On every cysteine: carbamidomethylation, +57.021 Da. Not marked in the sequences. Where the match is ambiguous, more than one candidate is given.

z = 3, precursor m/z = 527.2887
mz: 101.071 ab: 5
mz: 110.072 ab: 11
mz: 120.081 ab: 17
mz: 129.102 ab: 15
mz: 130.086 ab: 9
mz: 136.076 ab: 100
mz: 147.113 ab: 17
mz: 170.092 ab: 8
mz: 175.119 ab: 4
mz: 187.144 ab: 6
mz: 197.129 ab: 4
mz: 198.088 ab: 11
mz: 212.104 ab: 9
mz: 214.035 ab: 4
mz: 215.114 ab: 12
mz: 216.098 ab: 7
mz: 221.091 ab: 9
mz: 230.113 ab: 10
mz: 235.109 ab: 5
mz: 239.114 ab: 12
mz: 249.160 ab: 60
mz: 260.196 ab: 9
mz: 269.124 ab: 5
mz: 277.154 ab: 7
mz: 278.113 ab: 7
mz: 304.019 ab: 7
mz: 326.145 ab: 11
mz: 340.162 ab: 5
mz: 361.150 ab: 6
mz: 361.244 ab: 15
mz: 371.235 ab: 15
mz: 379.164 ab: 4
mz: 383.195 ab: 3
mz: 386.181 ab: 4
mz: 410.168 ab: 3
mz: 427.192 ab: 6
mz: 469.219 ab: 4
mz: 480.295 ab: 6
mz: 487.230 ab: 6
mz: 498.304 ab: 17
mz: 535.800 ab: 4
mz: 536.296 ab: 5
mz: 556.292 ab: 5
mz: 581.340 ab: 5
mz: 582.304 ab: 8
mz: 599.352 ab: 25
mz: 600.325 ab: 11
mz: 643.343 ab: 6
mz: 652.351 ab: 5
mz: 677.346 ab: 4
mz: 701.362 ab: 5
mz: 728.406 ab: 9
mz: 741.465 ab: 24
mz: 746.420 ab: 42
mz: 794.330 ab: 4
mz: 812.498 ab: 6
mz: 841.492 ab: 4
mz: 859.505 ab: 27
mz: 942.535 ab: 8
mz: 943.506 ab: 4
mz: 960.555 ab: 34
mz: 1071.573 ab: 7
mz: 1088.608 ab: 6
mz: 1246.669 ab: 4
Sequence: IYGGTQTLFTHTLK
Confidence in the match: 0.99
Elemental formula: C73H114N18O21 | Mass error: +2.3 ppm | Explained intensity: 77% | Backbone bonds with an ion: 11 of 13 | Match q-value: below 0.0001 | Source protein: O-acetylhomoserine (Thiol)-lyase (metY, A0AAI8ML10) | Residues: 113-126 | Protein's organism: Helicobacter cinaedi
Identified fragments: y1 = 147.11, y2 = 260.20, y3 = 361.24, y4 = 498.30, y5 = 599.35, y6 = 746.42, y7 = 859.51, y8 = 960.56, y9 = 1088.61, y11 = 1246.67, y12(2+) = 652.35, b2 = 277.15, y1-H2O = 129.10, y1-NH3 = 130.09, y4-H2O = 480.30, y5-H2O = 581.34, y6-H2O = 728.41, y7-H2O = 841.49, y8-H2O = 942.54, y9-NH3 = 1071.57, y9-H2O(2+) = 535.80, y9-NH3(2+) = 536.30, y12-H2O(2+) = 643.34, a2 = 249.16, internal GGT-H2O = 198.09, internal TQ-H2O = 212.10, internal GGT = 216.10, internal YG = 221.09, internal TQ = 230.11, internal TH = 239.11, internal YGG = 278.11, internal THT = 340.16, internal YGGT = 379.16, internal FTH = 386.18, internal FTHT = 487.23, imm Q = 101.07, imm H = 110.07, imm F = 120.08, imm Y = 136.08

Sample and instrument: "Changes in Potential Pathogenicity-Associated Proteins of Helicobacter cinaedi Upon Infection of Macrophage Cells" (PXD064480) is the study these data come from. This sample is of Helicobacter cinaedi CCUG 18818 = ATCC BAA-847 origin. Recorded for this sample: strain: ATCC BAA-847. Peptides were generated by digestion with trypsin. Run on Q Exactive HF.